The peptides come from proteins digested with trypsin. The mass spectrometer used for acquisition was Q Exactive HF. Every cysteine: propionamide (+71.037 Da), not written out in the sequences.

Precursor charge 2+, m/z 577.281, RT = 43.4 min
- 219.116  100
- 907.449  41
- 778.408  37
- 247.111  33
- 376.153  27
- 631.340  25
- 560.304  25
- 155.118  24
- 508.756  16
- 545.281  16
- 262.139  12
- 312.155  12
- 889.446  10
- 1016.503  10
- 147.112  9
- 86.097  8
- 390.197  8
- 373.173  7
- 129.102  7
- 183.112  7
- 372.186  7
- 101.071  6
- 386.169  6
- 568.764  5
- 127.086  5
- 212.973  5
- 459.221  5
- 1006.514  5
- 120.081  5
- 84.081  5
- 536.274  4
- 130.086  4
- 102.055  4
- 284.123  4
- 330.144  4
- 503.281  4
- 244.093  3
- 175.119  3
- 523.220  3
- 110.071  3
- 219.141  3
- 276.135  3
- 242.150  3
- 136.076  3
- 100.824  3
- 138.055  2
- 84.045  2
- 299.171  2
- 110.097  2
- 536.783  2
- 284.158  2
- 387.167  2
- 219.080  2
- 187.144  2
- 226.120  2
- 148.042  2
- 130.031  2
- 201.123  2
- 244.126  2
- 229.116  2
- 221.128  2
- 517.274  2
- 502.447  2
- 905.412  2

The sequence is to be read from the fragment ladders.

The precursor at m/z 577.281 with charge 2+ has a neutral mass of 1152.547 Da.

y ladder, read from the C-terminal end, beginning with water plus a proton (19.018):
y1 147.112: +128.094 = K
y2 262.139: +115.027 = D
y3 390.197: +128.058 = Q
y4 503.281: +113.084 = L/I
y5 560.304: +57.023 = G
y6 631.340: +71.036 = A
y7 778.408: +147.068 = F
y8 907.449: +129.041 = E
y9 1006.514: +99.065 = V
Whole peptide (MH+) minus the last y ion: 147.04 = M(+15.99)

b series, read from the N-terminus, beginning at a proton (1.007):
b2 247.111: +246.104 = a gap, perhaps M(+15.99) + V
b3 376.153: +129.042 = E
b4 523.220: +147.067 = F

With a calculated mass of 1152.549 Da, M(ox)VEFAGLQDK is the matched peptide. The masses do not tell L from I, so that choice is not read from the ladders.

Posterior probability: 99%
Peak assignments: 84.045 = imm(E-H2O), 84.081 = imm(K-NH3), 86.097 = imm(L/I), 101.071 = imm(Q), 102.055 = imm(E), 120.081 = imm(F), 129.102 = y1-H2O+, 130.086 = y1-NH3+, 147.112 = y1+, 183.112 = b2-CH4SO+, 201.123 = int(VE-CO), 219.116 = a2+, 229.116 = int(VE), 242.150 = int(LQ), 244.093 = int(QD), 244.126 = y2-H2O+, 247.111 = b2+, 262.139 = y2+, 276.135 = int(FAG), 299.171 = int(GLQ), 312.155 = b3-CH4SO+, 372.186 = y3-H2O+, 373.173 = y3-NH3+, 376.153 = b3+, 390.197 = y3+, 459.221 = b4-CH4SO+, 503.281 = y4+, 523.220 = b4+, 545.281 = p-CH4SO++, 560.304 = y5+, 568.764 = p-NH3++, 631.340 = y6+, 778.408 = y7+, 889.446 = y8-H2O+, 907.449 = y8+, 1006.514 = y9+